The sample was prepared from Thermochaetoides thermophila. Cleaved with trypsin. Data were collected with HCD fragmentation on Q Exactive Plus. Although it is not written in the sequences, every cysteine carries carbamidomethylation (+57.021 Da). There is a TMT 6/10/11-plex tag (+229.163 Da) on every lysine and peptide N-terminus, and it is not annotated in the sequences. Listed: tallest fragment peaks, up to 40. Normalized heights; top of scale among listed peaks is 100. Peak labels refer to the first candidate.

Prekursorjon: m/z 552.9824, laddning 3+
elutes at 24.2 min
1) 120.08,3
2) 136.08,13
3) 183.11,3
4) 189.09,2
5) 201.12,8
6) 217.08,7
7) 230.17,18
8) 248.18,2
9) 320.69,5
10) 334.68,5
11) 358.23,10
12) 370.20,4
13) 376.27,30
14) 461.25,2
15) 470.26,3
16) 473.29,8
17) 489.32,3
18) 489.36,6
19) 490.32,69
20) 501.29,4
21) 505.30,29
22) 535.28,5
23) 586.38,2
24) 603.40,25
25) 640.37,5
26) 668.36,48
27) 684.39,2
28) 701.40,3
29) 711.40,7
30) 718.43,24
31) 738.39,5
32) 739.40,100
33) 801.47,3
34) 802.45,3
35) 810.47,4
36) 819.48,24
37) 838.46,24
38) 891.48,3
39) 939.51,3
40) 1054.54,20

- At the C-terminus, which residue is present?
  Lysine, written K.

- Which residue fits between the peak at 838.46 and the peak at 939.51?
  Spacing 101.05 -> threonine (T), residue mass 101.05.

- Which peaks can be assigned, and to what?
  120.08 = immonium F; 136.08 = immonium Y; 183.11 = internal-VT-H2O; 189.09 = internal-TD-CO; 201.12 = internal-VT; 217.08 = internal-TD; 230.17 = cleaved tag; 358.23 = b1; 376.27 = y1; 473.29 = y2-NH3; 490.32 = y2; 505.30 = b2; 586.38 = y3-NH3; 603.40 = y3; 640.37 = a3; 668.36 = b3; 701.40 = y4-NH3; 711.40 = a4; 718.43 = y4; 739.40 = b4; 801.47 = y5-H2O; 802.45 = y5-NH3; 810.47 = a5; 819.48 = y5; 838.46 = b5; 939.51 = b6; 1054.54 = b7

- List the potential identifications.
  QFYAVTDLNK
Est. probability: 99%

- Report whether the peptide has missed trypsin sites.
  No, none.

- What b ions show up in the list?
  b1, b2, b3, b4, b5, b6 and b7.

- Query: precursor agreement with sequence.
  The calculated m/z comes out at 552.9836, for an error of -2.1 ppm.

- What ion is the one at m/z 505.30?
  m/z 505.30, ion b2, the first 2 residues (QF), charge 1+.